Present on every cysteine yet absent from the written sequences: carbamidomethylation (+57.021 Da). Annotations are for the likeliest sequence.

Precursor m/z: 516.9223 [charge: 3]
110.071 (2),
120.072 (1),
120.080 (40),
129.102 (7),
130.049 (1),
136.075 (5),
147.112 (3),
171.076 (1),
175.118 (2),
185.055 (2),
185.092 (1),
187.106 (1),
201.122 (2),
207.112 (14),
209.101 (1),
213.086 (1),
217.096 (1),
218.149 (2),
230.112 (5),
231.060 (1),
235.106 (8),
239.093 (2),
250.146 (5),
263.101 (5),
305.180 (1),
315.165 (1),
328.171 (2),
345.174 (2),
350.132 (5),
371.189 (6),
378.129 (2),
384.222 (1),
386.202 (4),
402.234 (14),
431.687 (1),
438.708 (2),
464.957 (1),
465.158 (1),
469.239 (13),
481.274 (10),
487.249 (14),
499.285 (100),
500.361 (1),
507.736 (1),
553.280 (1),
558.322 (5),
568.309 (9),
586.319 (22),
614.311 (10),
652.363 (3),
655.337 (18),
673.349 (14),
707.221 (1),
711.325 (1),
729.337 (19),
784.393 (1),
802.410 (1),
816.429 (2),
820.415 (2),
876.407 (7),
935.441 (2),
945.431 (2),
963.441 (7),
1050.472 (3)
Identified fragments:
| m/z | ion |
|---|---|
| 147.112 | y1 |
| 218.149 | y2 |
| 305.180 | y3 |
| 402.234 | y4 |
| 499.285 | y5 |
| 250.146 | y5^2 |
| 614.311 | y6 |
| 729.337 | y7 |
| 876.407 | y8 |
| 438.708 | y8^2 |
| 963.441 | y9 |
| 315.165 | b3 |
| 386.202 | b4 |
| 487.249 | b5 |
| 586.319 | b6 |
| 673.349 | b7 |
| 820.415 | b8 |
| 935.441 | b9 |
| 1050.472 | b10 |
| 129.102 | y1-H2O |
| 201.122 | y2-NH3 |
| 384.222 | y4-H2O |
| 481.274 | y5-H2O |
| 711.325 | y7-H2O |
| 945.431 | y9-H2O |
| 185.092 | b4-NH3^2 |
| 469.239 | b5-H2O |
| 568.309 | b6-H2O |
| 655.337 | b7-H2O |
| 328.171 | b7-H2O^2 |
| 802.410 | b8-H2O |
| 558.322 | a6 |
| 187.106 | internal VS |
| 207.112 | internal SF-CO |
| 213.086 | internal DP |
| 217.096 | internal SF-H2O |
| 231.060 | internal DD |
| 235.106 | internal SF |
| 263.101 | internal FD |
| 350.132 | internal SFD |
| 378.129 | internal FDD |
| 465.158 | internal SFDD |
| 120.080 | immonium F |
Likeliest peptide: KGEATVSFDDPPSAK
P(correct): 99%
Elemental formula: C67H105N17O25
Calculated mass: 1547.7468 Da
Matched intensity: 90%
Residues whose order the peaks leave open: K1-E3

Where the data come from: The origin of the sample is Homo sapiens. Fragmentation mode: HCD.